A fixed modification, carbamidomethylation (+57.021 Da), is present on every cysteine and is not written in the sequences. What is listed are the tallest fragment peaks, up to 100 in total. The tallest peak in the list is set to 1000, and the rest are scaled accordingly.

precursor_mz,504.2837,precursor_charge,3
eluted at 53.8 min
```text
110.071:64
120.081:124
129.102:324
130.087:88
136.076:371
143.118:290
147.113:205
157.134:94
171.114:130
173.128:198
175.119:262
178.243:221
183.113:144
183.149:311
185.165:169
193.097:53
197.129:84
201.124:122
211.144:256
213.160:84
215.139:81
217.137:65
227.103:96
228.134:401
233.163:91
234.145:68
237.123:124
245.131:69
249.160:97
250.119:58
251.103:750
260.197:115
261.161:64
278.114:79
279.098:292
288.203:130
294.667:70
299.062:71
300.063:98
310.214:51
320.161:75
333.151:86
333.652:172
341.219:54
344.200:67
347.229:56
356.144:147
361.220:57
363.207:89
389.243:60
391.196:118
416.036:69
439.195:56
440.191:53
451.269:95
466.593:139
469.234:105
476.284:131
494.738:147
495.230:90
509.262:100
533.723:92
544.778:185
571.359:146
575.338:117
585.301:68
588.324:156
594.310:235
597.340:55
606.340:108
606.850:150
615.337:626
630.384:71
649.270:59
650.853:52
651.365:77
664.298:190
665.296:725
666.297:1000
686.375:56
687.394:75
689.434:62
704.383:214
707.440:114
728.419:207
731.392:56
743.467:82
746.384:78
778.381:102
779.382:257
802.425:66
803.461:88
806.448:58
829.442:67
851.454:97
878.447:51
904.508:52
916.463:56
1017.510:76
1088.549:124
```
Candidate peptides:
1) IPLVATNDVHYIR: near certain
Chemical formula: C69H111N19O19
Share of listed intensity explained: 21%
Bond coverage: 12 of 12
Precursor neutral mass: 1509.829 Da
Order not shown by the fragments: none
Interpreted peaks: 110.07 immonium H | 136.08 immonium Y | 175.12 y1 | 183.15 a2 | 211.14 b2 | 288.20 y2 | 294.67 y4(2+) | 344.20 y5(2+) | 451.27 y3 | 466.59 y12(3+) | 509.26 y8(2+) | 544.78 y9(2+) | 585.30 y10-H2O(2+) | 588.32 y4 | 594.31 y10(2+) | 650.85 y11(2+) | 687.39 y5 | 802.43 y6 | 806.45 b8-H2O | 916.46 y7 | 1017.51 y8 | 1088.55 y9

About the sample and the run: Sample organism: Moorella thermoacetica ATCC 39073. Sample details: strain: ATCC 39073. Peptides were produced with trypsin as the protease. The measurements used Orbitrap Fusion Lumos as the mass spectrometer and HCD for fragmentation.